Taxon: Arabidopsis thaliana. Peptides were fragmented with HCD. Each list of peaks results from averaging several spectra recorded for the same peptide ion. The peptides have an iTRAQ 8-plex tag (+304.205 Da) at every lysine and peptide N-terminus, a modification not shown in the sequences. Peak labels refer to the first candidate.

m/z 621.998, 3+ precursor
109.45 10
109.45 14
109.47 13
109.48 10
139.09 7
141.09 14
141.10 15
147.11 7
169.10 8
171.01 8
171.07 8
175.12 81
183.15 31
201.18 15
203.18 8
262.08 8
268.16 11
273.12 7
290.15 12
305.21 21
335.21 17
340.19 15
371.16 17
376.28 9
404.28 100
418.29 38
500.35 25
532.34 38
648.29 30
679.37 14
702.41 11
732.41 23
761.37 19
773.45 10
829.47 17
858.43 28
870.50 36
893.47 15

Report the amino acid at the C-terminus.
Arginine, i.e. R.

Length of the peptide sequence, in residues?
Its length is 14 residues.

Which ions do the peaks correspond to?
y(1) +R 175.12
y(2) +D 290.15
y(6) 648.29
y(7) +L 761.37
y(8) +P 858.43
b(1) +I 418.29
b(2) +N 532.34
b(3) +M(+15.99) 679.37
b(5) +VD 893.47
y(2)-NH3 273.12
b(5)-CH4SO 829.47
internal-PLG 268.16
tag ion 305.21

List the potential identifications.
INM(+15.99)VDLPLGATEDR
Probability correct: 99%

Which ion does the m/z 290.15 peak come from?
m/z 290.15 is y(2): the last 2 residues (DR), charge 1+.

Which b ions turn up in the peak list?
b1, b2, b3 and b5.

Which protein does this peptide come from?
Magnesium-chelatase subunit ChlI-1, chloroplastic (CHLI1, P16127), residues 178 to 191; the same sequence is also encoded elsewhere (other genes: 1).